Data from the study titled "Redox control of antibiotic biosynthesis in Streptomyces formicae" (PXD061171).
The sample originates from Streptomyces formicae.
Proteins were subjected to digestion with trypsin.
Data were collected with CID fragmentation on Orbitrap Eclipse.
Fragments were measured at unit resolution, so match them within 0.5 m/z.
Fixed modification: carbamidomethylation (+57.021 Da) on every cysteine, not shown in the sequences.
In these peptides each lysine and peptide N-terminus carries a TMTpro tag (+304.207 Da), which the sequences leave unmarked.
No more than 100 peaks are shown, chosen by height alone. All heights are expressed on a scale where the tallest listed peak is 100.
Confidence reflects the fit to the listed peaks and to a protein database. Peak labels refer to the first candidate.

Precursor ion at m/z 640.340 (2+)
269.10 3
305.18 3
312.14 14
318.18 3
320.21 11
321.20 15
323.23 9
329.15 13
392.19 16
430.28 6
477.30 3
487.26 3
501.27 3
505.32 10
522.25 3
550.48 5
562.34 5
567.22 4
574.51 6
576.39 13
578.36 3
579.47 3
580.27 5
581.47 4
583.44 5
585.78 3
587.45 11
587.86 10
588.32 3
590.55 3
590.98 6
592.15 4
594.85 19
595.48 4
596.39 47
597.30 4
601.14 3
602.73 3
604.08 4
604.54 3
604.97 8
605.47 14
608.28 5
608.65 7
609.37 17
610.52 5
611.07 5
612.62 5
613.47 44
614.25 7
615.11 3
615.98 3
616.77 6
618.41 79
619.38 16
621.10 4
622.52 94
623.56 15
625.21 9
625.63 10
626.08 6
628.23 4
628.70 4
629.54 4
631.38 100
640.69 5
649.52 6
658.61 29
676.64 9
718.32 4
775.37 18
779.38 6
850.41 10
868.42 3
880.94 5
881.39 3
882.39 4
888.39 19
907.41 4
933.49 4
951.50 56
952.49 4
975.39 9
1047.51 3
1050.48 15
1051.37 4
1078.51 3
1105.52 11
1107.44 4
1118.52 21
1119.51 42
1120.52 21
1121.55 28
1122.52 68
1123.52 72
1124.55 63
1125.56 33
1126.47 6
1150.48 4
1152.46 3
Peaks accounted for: 312.14: y3-NH3; 329.15: y3; 392.19: b1; 430.28: y4; 477.30: a2; 487.26: b2-H2O; 501.27: y5; 505.32: b2; 562.34: b3; 619.38: b4; 631.38: p-H2O++; 718.32: y7; 775.37: y8; 779.38: b5; 850.41: b6; 888.39: y9; 933.49: b7-H2O; 951.50: b7; 952.49: b7 13C; 1105.52: b9
Candidates, best first:
  SIGGCATPGR	0.99
Modified residues: only the fixed ones
Formula: C46[13C]7H91N15[15N]2O17S
Theoretical neutral mass: 1278.6675 Da
Intensity explained: 23%
Cleavages seen: 8 of 9
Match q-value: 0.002
Species: Streptomyces formicae
Peptide ends: one end was not made by the enzyme